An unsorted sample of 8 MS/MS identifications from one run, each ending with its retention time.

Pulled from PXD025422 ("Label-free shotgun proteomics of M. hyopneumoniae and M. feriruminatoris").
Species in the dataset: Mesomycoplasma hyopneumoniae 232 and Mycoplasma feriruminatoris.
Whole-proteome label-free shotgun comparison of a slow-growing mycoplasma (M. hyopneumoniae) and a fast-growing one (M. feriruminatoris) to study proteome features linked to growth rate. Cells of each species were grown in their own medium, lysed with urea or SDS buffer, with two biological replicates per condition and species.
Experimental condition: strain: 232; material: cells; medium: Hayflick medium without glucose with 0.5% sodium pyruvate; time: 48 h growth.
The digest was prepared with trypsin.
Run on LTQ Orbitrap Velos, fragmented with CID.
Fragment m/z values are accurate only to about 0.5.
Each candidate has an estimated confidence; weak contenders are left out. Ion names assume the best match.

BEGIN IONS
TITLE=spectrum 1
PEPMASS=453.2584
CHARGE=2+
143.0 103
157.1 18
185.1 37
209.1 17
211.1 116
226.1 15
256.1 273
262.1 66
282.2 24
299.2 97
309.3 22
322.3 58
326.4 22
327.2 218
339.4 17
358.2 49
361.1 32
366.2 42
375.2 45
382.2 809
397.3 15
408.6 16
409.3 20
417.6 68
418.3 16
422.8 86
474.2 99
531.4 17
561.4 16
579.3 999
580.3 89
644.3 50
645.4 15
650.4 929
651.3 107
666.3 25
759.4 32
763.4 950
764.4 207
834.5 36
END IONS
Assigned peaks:
262.1,y2 +DK
375.2,y3 +L
579.3,y5 +FG
650.4,y6 +A
763.4,y7 +L
382.2,y7^2+
834.5,y8 +A
143.0,b2 +AA
256.1,b3 +L
327.2,b4 +A
474.2,b5 +F
531.4,b6 +G
644.3,b7 +L
759.4,b8 +D
358.2,y3-NH3
309.3,b4-H2O
299.2,a4
580.3,y5 isotope
645.4,b7 isotope
651.3,y6 isotope
764.4,y7 isotope
Plausible peptides:
  AALAFGLDK: secure, 99%
Retention time: 65.0 min

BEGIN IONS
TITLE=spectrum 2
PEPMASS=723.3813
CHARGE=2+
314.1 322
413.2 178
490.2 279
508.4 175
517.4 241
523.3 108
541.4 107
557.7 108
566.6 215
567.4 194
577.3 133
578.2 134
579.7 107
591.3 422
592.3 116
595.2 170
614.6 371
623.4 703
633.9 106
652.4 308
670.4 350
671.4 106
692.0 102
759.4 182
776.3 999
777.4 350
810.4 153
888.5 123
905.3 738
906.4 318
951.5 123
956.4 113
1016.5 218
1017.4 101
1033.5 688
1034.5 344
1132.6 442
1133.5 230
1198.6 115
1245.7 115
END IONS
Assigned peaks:
490.2,y4
591.3,y5 +T
776.3,y7 +GQ
905.3,y8 +E
1033.5,y9 +Q
517.4,y9^2+
1132.6,y10 +V
1245.7,y11 +I
623.4,y11^2+
314.1,b3 +TVI
413.2,b4 +V
541.4,b5 +Q
670.4,b6 +E
956.4,b9 +GQT
1198.6,b11 +NQ
759.4,y7-NH3
888.5,y8-NH3
1016.5,y9-NH3
508.4,y9-H2O^2+
523.3,b5-H2O
652.4,b6-H2O
592.3,y5 isotope
671.4,b6 isotope
777.4,y7 isotope
906.4,y8 isotope
1017.4,y9-NH3 isotope
1034.5,y9 isotope
1133.5,y10 isotope
Plausible peptides:
  TVIVQEGQTNQTK: secure, 99%
Retention time: 30.4 min

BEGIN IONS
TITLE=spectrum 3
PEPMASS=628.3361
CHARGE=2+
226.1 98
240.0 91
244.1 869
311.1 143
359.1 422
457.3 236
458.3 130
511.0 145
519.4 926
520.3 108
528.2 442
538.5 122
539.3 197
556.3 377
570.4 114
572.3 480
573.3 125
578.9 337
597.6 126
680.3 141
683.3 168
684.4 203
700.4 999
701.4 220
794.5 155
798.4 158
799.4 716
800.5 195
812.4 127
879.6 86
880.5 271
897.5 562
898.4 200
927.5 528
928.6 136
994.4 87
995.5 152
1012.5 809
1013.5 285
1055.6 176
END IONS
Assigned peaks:
244.1,y2 +PK
359.1,y3 +D
572.3,y5 +NV
700.4,y6 +Q
799.4,y7 +V
927.5,y8 +Q
1055.6,y9 +Q
528.2,y9^2+
578.9,y10^2+ +T
457.3,b4
556.3,b5 +V
684.4,b6 +Q
798.4,b7 +N
897.5,b8 +V
1012.5,b9 +D
226.1,y2-H2O
683.3,y6-NH3
311.1,b3-H2O
539.3,b5-NH3
880.5,b8-NH3
994.4,b9-H2O
995.5,b9-NH3
573.3,y5 isotope
701.4,y6 isotope
800.5,y7 isotope
898.4,b8 isotope
928.6,y8 isotope
1013.5,b9 isotope
Plausible peptides:
  VTQQVQNVDPK: secure, 99%
Retention time: 27.5 min

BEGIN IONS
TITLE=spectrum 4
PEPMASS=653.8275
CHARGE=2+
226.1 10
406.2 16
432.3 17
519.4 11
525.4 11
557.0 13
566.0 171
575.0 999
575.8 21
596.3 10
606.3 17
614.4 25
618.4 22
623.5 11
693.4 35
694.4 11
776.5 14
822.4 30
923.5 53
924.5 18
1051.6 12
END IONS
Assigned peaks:
406.2,y4
519.4,y5 +L
693.4,y7 +SS
822.4,y8 +E
923.5,y9 +T
575.0,y11^2+ +PQ
618.4,y12^2+ +S
614.4,b6
566.0,y11-H2O^2+
596.3,b6-H2O
694.4,y7 isotope
924.5,y9 isotope
Plausible peptides:
  ASPQTESSLSTAK: secure, 99%
Retention time: 26.9 min

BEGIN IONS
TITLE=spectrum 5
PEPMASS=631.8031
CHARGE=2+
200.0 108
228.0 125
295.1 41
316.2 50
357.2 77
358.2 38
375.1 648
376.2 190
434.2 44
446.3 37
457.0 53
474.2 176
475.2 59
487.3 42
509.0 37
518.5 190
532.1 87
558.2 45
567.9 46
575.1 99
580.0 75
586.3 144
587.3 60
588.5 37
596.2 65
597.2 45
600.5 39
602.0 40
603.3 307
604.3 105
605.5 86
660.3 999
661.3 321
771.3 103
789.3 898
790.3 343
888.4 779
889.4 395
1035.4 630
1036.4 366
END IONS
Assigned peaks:
434.2,y4
660.3,y6 +PE
789.3,y7 +E
888.4,y8 +V
1035.4,y9 +F
518.5,y9^2+
575.1,y10^2+ +L
228.0,b2 +NL
375.1,b3 +F
474.2,b4 +V
603.3,b5 +E
771.3,y7-H2O
357.2,b3-H2O
586.3,b5-NH3
200.0,a2
446.3,a4
376.2,b3 isotope
475.2,b4 isotope
587.3,b5-NH3 isotope
604.3,b5 isotope
661.3,y6 isotope
790.3,y7 isotope
889.4,y8 isotope
1036.4,y9 isotope
Plausible peptides:
  NLFVEPEGSDR: secure, 99%
Retention time: 57.2 min

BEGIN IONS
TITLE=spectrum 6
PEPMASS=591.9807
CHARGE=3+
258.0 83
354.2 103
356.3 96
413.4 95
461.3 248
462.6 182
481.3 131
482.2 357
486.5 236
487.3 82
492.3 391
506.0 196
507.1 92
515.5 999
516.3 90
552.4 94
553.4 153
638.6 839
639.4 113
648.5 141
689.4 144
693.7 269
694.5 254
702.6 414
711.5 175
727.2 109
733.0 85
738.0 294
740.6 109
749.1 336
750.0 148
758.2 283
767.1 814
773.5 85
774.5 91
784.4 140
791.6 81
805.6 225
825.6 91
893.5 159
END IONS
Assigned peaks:
461.3,y4
711.5,y6 +HL
825.6,y7 +N
413.4,y7^2+
515.5,y9^2+ +GF
638.6,y11^2+ +VF
702.6,y12^2+ +Q
767.1,y13^2+ +E
354.2,b3-NH3
481.3,b4-H2O
482.2,b4-NH3
784.4,b7-H2O
648.5,b11-H2O^2+
749.1,b13-H2O^2+
805.6,b14-H2O^2+
356.3,y6^2+ or y3-H2O
758.2,b13^2+ or y13-H2O^2+
Plausible peptides:
  QLEQVFGFNHLSNLK: secure, 99%
Retention time: 80.1 min

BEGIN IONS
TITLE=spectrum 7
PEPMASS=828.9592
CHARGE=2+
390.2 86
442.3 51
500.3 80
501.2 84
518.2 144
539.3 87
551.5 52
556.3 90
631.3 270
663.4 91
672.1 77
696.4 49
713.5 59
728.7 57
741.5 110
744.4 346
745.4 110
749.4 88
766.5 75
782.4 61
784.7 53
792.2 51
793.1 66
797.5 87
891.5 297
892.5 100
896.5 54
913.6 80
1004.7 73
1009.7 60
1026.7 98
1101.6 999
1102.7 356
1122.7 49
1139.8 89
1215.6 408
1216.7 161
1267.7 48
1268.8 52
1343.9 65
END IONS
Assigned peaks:
390.2,y3 +YAH
518.2,y4 +Q
631.3,y5 +I
744.4,y6 +L
891.5,y7 +F
1004.7,y8 +L
1101.6,y9 +P
551.5,y9^2+
1215.6,y10 +N
1343.9,y11 +Q
442.3,b4
556.3,b5 +N
766.5,b7 +PL
913.6,b8 +F
1026.7,b9 +L
1139.8,b10 +I
1267.7,b11 +Q
500.3,y4-H2O
501.2,y4-NH3
539.3,b5-NH3
749.4,b7-NH3
896.5,b8-NH3
1009.7,b9-NH3
1122.7,b10-NH3
745.4,y6 isotope
892.5,y7 isotope
1102.7,y9 isotope
1216.7,y10 isotope
Plausible peptides:
  ISLQNPLFLIQYAH: secure, 99%
Retention time: 107.1 min

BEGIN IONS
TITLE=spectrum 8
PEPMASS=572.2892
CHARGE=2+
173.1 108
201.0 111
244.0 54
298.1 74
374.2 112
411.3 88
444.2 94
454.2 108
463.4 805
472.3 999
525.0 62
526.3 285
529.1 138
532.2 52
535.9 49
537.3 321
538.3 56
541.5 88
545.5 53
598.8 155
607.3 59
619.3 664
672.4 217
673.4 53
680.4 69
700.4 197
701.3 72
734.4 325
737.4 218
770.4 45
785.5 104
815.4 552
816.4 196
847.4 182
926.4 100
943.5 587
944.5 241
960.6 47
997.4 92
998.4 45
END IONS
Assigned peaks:
374.2,y3 +QVK
537.3,y4 +Y
700.4,y5 +Y
815.4,y6 +D
943.5,y7 +Q
472.3,y7^2+
529.1,y8^2+ +L
201.0,b2 +SL
444.2,b4 +QD
607.3,b5 +Y
770.4,b6 +Y
997.4,b8 +QV
926.4,y7-NH3
463.4,y7-H2O^2+
173.1,a2
538.3,y4 isotope
701.3,y5 isotope
816.4,y6 isotope
944.5,y7 isotope
998.4,b8 isotope
Plausible peptides:
  SLQDYYQVK: secure, 99%
Retention time: 56.6 min